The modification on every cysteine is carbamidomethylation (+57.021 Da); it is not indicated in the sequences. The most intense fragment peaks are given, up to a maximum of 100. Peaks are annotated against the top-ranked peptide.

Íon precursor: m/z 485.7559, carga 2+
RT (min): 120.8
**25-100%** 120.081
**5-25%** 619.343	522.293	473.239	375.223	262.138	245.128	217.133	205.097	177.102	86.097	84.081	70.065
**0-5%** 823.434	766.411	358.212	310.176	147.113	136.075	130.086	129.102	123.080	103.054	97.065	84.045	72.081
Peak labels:
- immonium P, 70.07
- immonium K-NH3, 84.08
- immonium L/I, 86.10
- immonium F, 120.08
- y1-H2O, 129.10
- y1-NH3, 130.09
- y1, 147.11
- a2, 177.10
- b2, 205.10
- internal FP-CO, 217.13
- internal FP, 245.13
- y2, 262.14
- y5²⁺, 310.18
- internal PFL, 358.21
- y3, 375.22
- internal PFLD, 473.24
- y4, 522.29
- y5, 619.34
- y6, 766.41
- y7, 823.43
Possible peptides:
* FGFPFLDK	near certain
Formula: C50H67N9O11 | Error: +1.3 ppm | Intensity explained: 95% | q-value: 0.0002 | Order taken from the database: none

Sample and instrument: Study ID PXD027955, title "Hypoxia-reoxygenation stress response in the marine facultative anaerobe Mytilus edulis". Source organism: Mytilus edulis. The study tests how isolated mitochondria of the blue mussel respond to acute hypoxia-reoxygenation stress (10 min anoxia then 15 min reoxygenation) compared with normoxic controls. Enriched mitochondrial phosphoproteins were analysed by label-free LC-MS/MS in five biological replicates per condition. The sample: material: digestive gland mitochondria; extract: phosphoprotein enrichment; treatment: hypoxia-reoxygenation (10 min anoxia, 15 min reoxygenation). The sample was digested using trypsin. The data come from Q Exactive.